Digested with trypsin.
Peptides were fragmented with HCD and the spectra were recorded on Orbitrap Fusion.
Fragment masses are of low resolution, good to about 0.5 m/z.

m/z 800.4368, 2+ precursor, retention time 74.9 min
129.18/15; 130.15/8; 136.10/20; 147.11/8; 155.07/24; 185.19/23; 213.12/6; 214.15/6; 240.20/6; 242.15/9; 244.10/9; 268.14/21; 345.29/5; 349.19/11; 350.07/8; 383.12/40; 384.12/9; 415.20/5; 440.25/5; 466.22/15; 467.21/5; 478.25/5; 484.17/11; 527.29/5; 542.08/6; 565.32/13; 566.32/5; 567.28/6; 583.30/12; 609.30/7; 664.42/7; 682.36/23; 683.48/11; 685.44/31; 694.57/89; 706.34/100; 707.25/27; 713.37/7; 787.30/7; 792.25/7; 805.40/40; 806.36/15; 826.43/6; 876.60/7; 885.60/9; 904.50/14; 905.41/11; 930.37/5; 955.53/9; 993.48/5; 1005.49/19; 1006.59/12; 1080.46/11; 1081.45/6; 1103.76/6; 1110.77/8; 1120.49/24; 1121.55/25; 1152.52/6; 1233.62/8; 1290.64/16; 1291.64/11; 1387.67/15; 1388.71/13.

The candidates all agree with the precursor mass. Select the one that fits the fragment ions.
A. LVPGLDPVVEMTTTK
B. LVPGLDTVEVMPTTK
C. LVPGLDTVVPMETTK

C
The number of matched b and y ions is 9 for A, 11 for B and 14 for C.

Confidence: 99%
What each peak is: 147.11 = y1, 478.25 = y4, 609.30 = y5, 706.34 = y6, 805.40 = y7, 904.50 = y8, 1005.49 = y9, 1120.49 = y10, 1233.62 = y11, 1290.64 = y12, 1387.67 = y13, 694.57 = y13^2, 213.12 = b2, 129.18 = y1-18, 787.30 = y7-18, 685.44 = y13-18^2, 876.60 = b9-18, 185.19 = a2, 567.28 = a6, 349.19 = y3 or b4-18, 707.25 = y6+i, 806.36 = y7+i, 1006.59 = y9+i, 1291.64 = y12+i, 1388.71 = y13+i